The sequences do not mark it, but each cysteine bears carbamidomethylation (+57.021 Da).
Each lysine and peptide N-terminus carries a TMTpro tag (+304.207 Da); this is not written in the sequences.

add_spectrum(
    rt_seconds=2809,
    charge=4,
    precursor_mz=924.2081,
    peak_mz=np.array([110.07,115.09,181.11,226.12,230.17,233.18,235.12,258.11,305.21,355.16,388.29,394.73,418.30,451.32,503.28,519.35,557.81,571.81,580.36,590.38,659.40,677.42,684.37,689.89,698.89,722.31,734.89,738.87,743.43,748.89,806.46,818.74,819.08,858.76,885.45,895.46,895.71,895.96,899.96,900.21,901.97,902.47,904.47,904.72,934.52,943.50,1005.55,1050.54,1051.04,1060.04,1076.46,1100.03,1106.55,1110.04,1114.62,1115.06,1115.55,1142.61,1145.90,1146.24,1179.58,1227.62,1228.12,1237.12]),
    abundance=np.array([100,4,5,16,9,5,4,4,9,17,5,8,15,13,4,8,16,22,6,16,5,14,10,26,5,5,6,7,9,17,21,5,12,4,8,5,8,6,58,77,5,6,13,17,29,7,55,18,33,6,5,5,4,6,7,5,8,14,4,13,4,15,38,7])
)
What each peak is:
ion	m/z
H immonium	110.07
b7	1005.55
y16-H3PO4^2+i	1051.04
b6	934.52
y9-H3PO4^2	689.89
b8^2	571.81
b5	806.46
y16-H3PO4^2	1050.54
internal PQE	355.16
b11^2	748.89
b3	590.38
internal PQ	226.12
b1	418.30
b8	1142.61
b4	677.42
y1	451.32
b10^2	684.37
y3	743.43
tag ion	305.21
b2	519.35
y17-H3PO4^2+i	1115.55
y9^2	738.87
a8	1114.62
y5	943.50
y13-H3PO4^2+i	902.47
y2	580.36
b4-H2O	659.40
y13-H3PO4^2	901.97
y17-H3PO4^2	1115.06
internal HP	235.12
internal EQ	258.11
Likeliest peptide: LTASEQAHPQEPAESAHEPRLS[+79.9663]AEYEK, probability 80% / LTASEQAHPQEPAES[+79.9663]AHEPRLSAEYEK, probability 15%
Too few site-determining ions to place the modification firmly.
Protein's organism: Homo sapiens

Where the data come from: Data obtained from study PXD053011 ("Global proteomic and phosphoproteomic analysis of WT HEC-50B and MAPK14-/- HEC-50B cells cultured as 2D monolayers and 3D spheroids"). Derived from Homo sapiens. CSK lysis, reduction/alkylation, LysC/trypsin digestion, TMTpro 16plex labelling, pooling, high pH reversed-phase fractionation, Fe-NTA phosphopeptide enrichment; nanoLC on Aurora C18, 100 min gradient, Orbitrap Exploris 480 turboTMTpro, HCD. Protein cleavage by trypsin. MS2 spectra: HCD, acquired on Orbitrap Exploris 480.